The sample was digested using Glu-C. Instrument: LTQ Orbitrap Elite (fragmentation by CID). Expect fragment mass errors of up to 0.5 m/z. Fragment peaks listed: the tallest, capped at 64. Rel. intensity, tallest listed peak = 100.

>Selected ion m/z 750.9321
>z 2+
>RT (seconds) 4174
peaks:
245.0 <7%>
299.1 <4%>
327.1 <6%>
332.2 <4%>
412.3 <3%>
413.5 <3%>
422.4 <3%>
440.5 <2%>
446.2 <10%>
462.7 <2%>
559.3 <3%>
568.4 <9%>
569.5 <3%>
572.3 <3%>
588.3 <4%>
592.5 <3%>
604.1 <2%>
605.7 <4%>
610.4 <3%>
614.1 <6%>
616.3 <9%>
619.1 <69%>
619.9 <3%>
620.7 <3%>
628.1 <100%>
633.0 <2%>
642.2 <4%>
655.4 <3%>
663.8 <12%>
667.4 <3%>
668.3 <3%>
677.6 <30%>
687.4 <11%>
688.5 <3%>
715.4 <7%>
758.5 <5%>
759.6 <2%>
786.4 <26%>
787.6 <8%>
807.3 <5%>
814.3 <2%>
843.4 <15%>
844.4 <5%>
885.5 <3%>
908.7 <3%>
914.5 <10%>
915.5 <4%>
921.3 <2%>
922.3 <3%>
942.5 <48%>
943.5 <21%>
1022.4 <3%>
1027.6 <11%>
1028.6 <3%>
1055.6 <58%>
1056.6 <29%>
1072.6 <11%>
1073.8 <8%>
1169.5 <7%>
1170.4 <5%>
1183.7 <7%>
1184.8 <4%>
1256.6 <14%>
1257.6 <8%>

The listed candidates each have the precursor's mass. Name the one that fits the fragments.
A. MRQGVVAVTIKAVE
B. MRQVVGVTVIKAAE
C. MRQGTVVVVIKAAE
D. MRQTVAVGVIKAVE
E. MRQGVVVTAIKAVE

Selected: D, MRQTVAVGVIKAVE. Count of matched b and y ions: 11 for A, 3 for B, 3 for C, 16 for D and 10 for E.

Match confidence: 0.99
Fragment ions:
  628.1 b12 2+
  619.1 b12-H2O 2+
  1055.6 b10
  942.5 b9
  677.6 b13 2+
  1056.6 b10 13C
  786.4 b7
  943.5 b9 13C
  843.4 b8
  1027.6 a10
  687.4 b6
  914.5 a9
  446.2 y4
  616.3 b5
  787.6 b7 13C
  1183.7 b11
  715.4 y7
  758.5 a7
  844.4 b8 13C
  1184.8 b11 13C
  588.3 a5
  559.3 y5
  885.5 y9
  688.5 b6 13C